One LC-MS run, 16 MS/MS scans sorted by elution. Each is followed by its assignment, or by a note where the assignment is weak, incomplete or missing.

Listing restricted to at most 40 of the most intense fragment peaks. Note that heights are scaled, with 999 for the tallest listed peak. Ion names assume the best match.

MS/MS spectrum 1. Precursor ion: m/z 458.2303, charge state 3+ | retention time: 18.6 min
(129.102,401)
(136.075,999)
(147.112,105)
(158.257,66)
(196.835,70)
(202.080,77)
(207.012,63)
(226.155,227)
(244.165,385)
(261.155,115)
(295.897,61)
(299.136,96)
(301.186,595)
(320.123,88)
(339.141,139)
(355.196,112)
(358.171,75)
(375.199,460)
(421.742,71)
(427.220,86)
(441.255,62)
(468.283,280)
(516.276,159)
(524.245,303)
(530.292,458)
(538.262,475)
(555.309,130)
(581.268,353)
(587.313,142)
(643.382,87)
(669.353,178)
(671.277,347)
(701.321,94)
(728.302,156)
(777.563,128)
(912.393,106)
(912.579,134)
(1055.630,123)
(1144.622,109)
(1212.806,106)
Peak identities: y1-H2O = 129.10, imm(Y) = 136.08, y1 = 147.11, b2 = 226.16, y2 = 261.16, b3 = 355.20, y3-NH3 = 358.17, y3 = 375.20, PEIS internal = 427.22, b4 = 468.28, y4 = 538.26, b5 = 555.31, b6 = 669.35, y5 = 701.32
Peptide call: KPEISNYYNNK selected as M+3
Assignment confidence: 90%
Monoisotopic mass: 1368.6674 Da | Cleavages seen: 9 of 10 | Protein's organism: Paramecium tetraurelia

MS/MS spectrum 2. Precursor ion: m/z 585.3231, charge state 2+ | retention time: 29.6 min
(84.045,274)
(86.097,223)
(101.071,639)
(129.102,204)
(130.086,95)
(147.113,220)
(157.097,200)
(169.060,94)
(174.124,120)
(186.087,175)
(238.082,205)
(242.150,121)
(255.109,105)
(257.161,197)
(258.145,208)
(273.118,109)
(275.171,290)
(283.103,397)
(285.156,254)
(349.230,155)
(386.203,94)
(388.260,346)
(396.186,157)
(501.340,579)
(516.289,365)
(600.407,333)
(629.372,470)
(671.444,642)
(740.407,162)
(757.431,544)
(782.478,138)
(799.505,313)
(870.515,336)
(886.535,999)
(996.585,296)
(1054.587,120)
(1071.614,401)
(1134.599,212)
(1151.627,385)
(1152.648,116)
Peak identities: imm(Q-NH3) = 84.05, imm(L/I) = 86.10, imm(Q) = 101.07, b1 = 186.09, y2-NH3 = 257.16, b2-NH3 = 283.10, b3-NH3 = 396.19, y4 = 516.29, y5 = 629.37, y6-NH3 = 740.41, y6 = 757.43, y7 = 870.52
Peptide call: [+57.0215]-QNLQIQNVR
Assignment confidence: 70%

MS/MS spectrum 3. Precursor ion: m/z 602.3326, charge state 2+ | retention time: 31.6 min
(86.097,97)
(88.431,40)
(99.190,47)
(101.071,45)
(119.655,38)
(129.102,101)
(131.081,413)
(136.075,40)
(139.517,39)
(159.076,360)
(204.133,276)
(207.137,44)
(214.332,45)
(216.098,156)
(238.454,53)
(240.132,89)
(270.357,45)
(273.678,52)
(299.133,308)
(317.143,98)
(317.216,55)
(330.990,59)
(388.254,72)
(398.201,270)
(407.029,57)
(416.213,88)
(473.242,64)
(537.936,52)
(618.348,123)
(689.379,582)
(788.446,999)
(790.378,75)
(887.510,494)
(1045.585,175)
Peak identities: no ion series assigned
Peptide call: none found

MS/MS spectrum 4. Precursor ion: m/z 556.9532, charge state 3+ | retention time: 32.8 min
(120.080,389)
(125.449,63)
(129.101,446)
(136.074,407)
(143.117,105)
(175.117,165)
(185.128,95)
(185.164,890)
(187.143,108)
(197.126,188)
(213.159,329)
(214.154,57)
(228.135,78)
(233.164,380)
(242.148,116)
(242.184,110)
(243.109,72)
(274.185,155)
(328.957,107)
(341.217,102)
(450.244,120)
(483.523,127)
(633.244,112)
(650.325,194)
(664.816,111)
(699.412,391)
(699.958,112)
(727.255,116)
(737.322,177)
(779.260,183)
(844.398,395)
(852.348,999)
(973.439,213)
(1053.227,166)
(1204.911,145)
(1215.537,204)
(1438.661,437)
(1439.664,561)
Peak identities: imm(F) = 120.08, y1 = 175.12, a2 = 185.16, b2 = 213.16, IQ-CO internal = 214.15, LN internal = 228.14, IQ internal = 242.15, NQ internal = 243.11, b3 = 341.22, y3 = 450.24, y5 = 650.33, y10(2+) = 664.82, y6 = 844.40, y7 = 973.44, y9 = 1215.54, y11-H2O = 1438.66, y11-NH3 = 1439.66
Peptide call: VIQLNQEH[+57.0215]AEFQR
Assignment confidence: 75%

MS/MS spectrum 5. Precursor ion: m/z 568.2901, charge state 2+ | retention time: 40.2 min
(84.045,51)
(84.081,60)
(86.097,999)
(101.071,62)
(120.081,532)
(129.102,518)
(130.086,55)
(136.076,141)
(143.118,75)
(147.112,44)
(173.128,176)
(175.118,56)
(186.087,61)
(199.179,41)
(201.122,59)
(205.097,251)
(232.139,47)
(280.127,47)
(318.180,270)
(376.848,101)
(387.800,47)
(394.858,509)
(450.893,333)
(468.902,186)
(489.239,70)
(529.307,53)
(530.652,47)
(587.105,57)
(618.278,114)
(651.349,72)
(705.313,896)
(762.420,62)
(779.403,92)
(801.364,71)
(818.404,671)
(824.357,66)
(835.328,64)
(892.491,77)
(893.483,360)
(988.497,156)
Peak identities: imm(E-H2O) = 84.05, imm(L/I) = 86.10, imm(Q) = 101.07, imm(F) = 120.08, LS-CO internal = 173.13, y1 = 175.12, LS internal = 201.12, b2 = 205.10, b3 = 318.18, y3 = 489.24, y4 = 618.28, y5 = 705.31, y6-NH3 = 801.36, y6 = 818.40, y8 = 988.50
Peptide call: FGLLSEQE[+57.0215]R
Assignment confidence: 70%

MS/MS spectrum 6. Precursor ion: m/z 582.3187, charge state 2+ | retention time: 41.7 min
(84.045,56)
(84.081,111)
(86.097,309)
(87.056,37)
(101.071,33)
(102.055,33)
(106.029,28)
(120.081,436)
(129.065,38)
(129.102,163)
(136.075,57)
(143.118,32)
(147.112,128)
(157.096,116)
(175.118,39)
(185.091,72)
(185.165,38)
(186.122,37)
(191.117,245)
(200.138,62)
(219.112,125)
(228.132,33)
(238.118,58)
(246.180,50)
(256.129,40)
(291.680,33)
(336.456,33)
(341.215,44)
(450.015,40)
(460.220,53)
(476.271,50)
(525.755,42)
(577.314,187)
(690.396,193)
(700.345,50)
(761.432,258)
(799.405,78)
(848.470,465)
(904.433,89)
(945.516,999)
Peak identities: imm(E-H2O) = 84.05, imm(K-NH3) = 84.08, imm(L/I) = 86.10, imm(E) = 102.06, imm(F) = 120.08, y1-H2O = 129.10, y1 = 147.11, PS-CO internal = 157.10, PS internal = 185.09, a2 = 191.12, b2 = 219.11, APS-H2O internal = 238.12, y2 = 246.18, APS internal = 256.13, y4 = 476.27, y5 = 577.31, y6 = 690.40, y7 = 761.43, y8 = 848.47, y9 = 945.52
Peptide call: FAPSAITTEVK
Assignment confidence: 99%
Monoisotopic mass: 1162.6234 Da | Mass error: -0.5 ppm | Cleavages seen: 8 of 10

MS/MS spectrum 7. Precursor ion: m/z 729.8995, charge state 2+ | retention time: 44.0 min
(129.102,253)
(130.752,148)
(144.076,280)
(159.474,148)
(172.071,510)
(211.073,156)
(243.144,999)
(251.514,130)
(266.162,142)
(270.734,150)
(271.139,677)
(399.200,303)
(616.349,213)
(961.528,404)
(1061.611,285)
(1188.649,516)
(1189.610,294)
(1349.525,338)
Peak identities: y1-H2O = 129.10, a1 = 144.08, b1 = 172.07, a2 = 243.14, b2 = 271.14, b3 = 399.20, y9 = 961.53, y11 = 1188.65
Peptide call: [+57.0215]-NVQVALQNSSLTK
Assignment confidence: 35%

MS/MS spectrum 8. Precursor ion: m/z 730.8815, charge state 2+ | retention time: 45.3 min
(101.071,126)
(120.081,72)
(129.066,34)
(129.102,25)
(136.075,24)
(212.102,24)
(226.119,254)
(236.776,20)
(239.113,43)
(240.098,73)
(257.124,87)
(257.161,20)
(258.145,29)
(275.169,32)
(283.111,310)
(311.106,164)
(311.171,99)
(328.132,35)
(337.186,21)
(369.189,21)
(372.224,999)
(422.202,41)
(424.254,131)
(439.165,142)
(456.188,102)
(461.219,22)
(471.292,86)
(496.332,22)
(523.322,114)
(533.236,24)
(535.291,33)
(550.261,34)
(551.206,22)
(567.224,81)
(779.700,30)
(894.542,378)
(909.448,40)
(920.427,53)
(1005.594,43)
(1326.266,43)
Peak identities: imm(Q) = 101.07, imm(F) = 120.08, y1-H2O = 129.10, PN internal = 212.10, QP internal = 226.12, QQ internal = 257.12, y2-H2O = 257.16, y2-NH3 = 258.15, y2 = 275.17, a2 = 283.11, b2 = 311.11, PNV internal = 311.17, y3 = 372.22, PNVL internal = 424.25, b3 = 439.17, y4 = 471.29, PNVLV internal = 523.32, b4 = 567.22, y8 = 894.54
Peptide call: M[+31.9898]FQQPNVLVPQK
Assignment confidence: 90%
Monoisotopic mass: 1459.7493 Da | Mass error: -0.6 ppm | Cleavages seen: 6 of 11 | Protein's organism: Paramecium tetraurelia

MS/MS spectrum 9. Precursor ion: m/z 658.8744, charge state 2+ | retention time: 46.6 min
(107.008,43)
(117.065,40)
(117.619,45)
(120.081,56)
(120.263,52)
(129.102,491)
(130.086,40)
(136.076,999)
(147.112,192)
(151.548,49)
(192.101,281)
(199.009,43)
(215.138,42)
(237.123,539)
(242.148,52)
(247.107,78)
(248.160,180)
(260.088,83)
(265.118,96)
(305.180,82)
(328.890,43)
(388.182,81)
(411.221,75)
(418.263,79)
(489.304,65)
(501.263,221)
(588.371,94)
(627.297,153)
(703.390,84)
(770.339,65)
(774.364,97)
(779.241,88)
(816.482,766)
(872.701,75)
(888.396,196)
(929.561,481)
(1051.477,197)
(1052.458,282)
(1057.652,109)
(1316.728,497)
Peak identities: a1 = 117.07, y1-H2O = 129.10, y1-NH3 = 130.09, y1 = 147.11, ALG internal = 242.15, y2 = 248.16, b2 = 260.09, y3 = 305.18, b3 = 388.18, y4 = 418.26, y5 = 489.30, b4 = 501.26, y6 = 588.37, y7 = 703.39, y8 = 816.48, y9 = 929.56, y10 = 1057.65, precursor = 1316.73
Peptide call: [+57.0215]-SDKIIDVALGTK
Assignment confidence: 50%
Other contenders: SD[+57.0215]KIIDVALGTK, 25%
Too few site-determining ions to place the modification firmly.

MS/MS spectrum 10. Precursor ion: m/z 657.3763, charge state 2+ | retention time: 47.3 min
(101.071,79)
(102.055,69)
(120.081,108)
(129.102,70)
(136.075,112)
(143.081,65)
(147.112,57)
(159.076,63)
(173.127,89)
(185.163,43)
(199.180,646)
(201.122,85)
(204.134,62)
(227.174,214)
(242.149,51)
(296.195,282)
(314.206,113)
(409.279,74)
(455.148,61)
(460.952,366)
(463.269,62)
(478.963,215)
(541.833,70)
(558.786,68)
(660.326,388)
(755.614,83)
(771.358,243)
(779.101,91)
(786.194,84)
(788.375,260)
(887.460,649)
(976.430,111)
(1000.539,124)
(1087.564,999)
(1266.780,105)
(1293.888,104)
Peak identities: imm(Q) = 101.07, y1-H2O = 129.10, y1 = 147.11, IS-CO internal = 173.13, a2 = 199.18, IS internal = 201.12, y2 = 204.13, b2 = 227.17, b3-H2O = 296.20, b3 = 314.21, b4-H2O = 409.28, y6 = 660.33, y7-NH3 = 771.36, y7 = 788.38, y8 = 887.46, y9 = 1000.54, y10 = 1087.56
Peptide call: IISIVQGND[+57.0215]LGK
Assignment confidence: 70%

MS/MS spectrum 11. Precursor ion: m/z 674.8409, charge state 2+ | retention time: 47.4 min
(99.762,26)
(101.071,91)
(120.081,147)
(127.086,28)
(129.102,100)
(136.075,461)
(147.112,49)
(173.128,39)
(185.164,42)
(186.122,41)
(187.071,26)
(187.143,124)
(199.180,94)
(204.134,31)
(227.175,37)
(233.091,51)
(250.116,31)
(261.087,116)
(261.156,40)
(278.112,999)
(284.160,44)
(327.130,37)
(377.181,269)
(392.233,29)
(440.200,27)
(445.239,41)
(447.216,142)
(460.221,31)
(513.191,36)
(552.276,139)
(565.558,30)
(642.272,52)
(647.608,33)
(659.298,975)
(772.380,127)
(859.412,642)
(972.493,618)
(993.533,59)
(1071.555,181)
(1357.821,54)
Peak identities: y1-H2O = 129.10, imm(Y) = 136.08, y1 = 147.11, a2 = 250.12, b2-NH3 = 261.09, b2 = 278.11, PDN internal = 327.13, b3 = 377.18, y3 = 447.22, PDNE[+57.0215] internal = 513.19, y5-NH3 = 642.27, y5 = 659.30, y6 = 772.38, y7 = 859.41, y8 = 972.49, y9 = 1071.56
Peptide call: YNVISLPDNE[+57.0215]K
Assignment confidence: 70%

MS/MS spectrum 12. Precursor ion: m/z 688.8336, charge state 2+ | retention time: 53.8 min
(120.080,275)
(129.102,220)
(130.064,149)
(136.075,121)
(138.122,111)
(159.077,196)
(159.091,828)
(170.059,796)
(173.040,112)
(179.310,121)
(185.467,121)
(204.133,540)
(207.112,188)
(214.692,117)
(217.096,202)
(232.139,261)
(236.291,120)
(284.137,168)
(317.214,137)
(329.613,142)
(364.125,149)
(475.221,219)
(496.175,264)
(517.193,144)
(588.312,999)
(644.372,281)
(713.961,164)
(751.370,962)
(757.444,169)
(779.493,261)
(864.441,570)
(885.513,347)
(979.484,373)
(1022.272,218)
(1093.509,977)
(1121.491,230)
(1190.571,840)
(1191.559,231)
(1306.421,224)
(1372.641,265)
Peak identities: imm(Y) = 136.08, imm(W) = 159.09, b2 = 284.14, y3 = 475.22, b4-NH3 = 496.18, y4 = 588.31, y5 = 751.37, y6 = 864.44, y7 = 979.48, y8 = 1093.51, y9 = 1190.57
Peptide call: WPNDLYLQD[+57.0215]R
Assignment confidence: 25%

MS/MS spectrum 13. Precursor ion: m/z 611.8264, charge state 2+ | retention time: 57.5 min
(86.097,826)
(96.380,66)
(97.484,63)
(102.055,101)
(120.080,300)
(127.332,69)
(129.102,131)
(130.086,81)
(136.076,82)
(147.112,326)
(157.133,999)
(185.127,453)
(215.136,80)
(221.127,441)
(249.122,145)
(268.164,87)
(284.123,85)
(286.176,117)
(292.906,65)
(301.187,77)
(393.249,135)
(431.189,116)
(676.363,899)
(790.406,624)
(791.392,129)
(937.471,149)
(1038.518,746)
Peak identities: imm(L/I) = 86.10, imm(F) = 120.08, y1-H2O = 129.10, y1-NH3 = 130.09, y1 = 147.11, a2 = 157.13, b2 = 185.13, LT internal = 215.14, TF-CO internal = 221.13, TF internal = 249.12, b3-H2O = 268.16, PE[+57.0215] internal = 284.12, b3 = 286.18, y3 = 393.25, PE[+57.0215]F internal = 431.19, y5 = 676.36, y6 = 790.41, y7 = 937.47, y8 = 1038.52
Peptide call: ALTFNPE[+57.0215]FVK
Assignment confidence: 75%

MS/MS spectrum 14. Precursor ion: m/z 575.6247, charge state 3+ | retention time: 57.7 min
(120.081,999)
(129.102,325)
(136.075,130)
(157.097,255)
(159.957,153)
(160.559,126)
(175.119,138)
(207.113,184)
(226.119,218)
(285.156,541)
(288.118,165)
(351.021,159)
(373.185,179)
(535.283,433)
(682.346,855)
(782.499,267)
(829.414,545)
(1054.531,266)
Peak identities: imm(F) = 120.08, a2 = 129.10, b2 = 157.10, y1 = 175.12, PQ internal = 226.12, b3 = 285.16, SEA internal = 288.12, PQF internal = 373.19, y5 = 535.28, y6 = 682.35, y7 = 829.41, y9 = 1054.53
Peptide call: GVQVSEAPQFFTTSAR
Assignment confidence: 90%
Monoisotopic mass: 1723.8529 Da | Mass error: -0.4 ppm | Cleavages seen: 7 of 15

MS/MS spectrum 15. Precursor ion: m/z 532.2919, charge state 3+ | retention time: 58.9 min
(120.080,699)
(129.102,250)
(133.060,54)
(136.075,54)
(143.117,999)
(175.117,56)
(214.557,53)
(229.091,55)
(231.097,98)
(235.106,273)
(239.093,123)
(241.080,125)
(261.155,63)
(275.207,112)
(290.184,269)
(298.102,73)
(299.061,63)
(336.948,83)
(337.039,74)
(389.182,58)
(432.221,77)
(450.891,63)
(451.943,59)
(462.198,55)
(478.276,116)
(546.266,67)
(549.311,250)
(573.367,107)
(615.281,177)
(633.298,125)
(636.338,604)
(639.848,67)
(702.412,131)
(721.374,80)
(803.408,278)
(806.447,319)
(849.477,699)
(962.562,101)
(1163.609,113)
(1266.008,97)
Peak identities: imm(F) = 120.08, y1-H2O = 129.10, a1 = 143.12, NN internal = 229.09, y2 = 275.21, a2 = 290.18, b3 = 432.22, FENA internal = 462.20, b4 = 546.27, y5 = 573.37, b5-H2O = 615.28, b5 = 633.30, y6 = 702.41, y7 = 849.48, y8 = 962.56
Peptide call: [+57.0215]-LFNNSLFENAIKK
Assignment confidence: 70%

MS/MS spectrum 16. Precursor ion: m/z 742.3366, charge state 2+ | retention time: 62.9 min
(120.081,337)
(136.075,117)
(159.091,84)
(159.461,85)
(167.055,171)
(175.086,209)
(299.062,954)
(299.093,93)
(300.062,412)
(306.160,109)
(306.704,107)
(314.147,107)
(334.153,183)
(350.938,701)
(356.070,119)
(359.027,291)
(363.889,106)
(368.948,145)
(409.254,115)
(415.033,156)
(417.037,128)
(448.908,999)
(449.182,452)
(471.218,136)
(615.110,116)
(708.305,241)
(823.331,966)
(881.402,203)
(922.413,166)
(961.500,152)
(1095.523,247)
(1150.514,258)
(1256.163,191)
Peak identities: imm(F) = 120.08, imm(W) = 159.09, a2 = 306.16, b2 = 334.15, b3 = 449.18, y6 = 708.31, y7 = 823.33, y8 = 922.41, y10 = 1150.51
Peptide call: FWDLVN[+0.9840]GTC[+57.0215]TNR
Assignment confidence: 85%
Monoisotopic mass: 1482.6562 Da | Mass error: +1.7 ppm | Cleavages seen: 5 of 11 | Protein's organism: Paramecium tetraurelia

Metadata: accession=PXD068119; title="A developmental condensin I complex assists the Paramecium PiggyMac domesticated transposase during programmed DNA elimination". Source species: Paramecium tetraurelia. Proximity-labelled proteins separated in gel; plugs destained, reduced (DTT), alkylated (IAA), trypsin digested, ZipTip desalted; nano-LC C18 98-min gradient on Q Exactive Plus, positive mode, Top20 HCD DDA. Protein digestion was performed with trypsin.